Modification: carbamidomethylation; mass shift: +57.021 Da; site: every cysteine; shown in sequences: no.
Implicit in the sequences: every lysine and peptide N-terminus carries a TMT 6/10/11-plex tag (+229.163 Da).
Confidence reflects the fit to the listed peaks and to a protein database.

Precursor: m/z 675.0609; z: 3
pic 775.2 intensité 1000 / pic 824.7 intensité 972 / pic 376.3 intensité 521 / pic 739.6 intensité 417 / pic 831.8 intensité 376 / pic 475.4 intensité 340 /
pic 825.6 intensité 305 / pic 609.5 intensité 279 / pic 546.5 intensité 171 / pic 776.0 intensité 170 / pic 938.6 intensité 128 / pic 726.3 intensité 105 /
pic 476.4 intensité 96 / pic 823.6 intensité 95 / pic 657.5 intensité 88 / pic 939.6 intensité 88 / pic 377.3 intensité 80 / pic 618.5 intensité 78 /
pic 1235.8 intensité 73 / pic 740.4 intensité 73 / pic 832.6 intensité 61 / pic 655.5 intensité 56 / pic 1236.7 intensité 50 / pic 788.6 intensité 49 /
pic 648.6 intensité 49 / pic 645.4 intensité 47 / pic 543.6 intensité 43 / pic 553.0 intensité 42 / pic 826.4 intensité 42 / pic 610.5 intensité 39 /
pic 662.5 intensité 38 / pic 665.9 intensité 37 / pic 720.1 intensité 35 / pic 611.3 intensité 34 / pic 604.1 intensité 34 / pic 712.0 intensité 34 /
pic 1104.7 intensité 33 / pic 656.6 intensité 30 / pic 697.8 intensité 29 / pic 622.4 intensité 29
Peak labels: y1 = 376.3 | y2 = 475.4 | y3 = 546.5 | y5 = 788.6 | y8++ = 543.6 | b4 = 823.6 | b5 = 938.6 | b8 = 1235.8 | b8++ = 618.5 | b10++ = 739.6 | b11++ = 775.2 | b12++ = 824.7 | y4-H2O = 657.5 | b7-H2O = 1104.7 | b7-H2O++ = 553.0 | a3 or b8-H2O++ = 609.5 | y2 iso1 = 476.4 | b5 iso1 = 939.6 | b8 iso1 = 1236.7
Ranked matches:
  FLFWDPSLLEAVK (prob. 99%)
Formula: C94[13C]8H153N17[15N]2O23
Theoretical neutral mass: 2022.1596 Da
Precursor error: +0.6 ppm
Intensity explained: 73%
Cleavages seen: 6 of 12
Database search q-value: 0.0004
Protein match: Phospholipid-transporting ATPase ID (ATP8B2, P98198)
Residues: 465-477
Species: Homo sapiens
Measured neutral mass: 2022.161 Da

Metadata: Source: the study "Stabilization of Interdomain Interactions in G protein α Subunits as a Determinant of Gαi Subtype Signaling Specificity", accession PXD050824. The origin of the sample is Homo sapiens. On-bead tryptic digestion of proximity-labeled proteins, TMT 11-plex labeling, high-pH reversed-phase fractionation into eight fractions; nanoLC C18 50 cm, Orbitrap Fusion with multinotch SPS-MS3 quantitation. Enzymatic digestion was performed using trypsin. The mass spectrometer used was Orbitrap Fusion, with CID as the fragmentation method. Fragment m/z values are accurate only to about 0.5.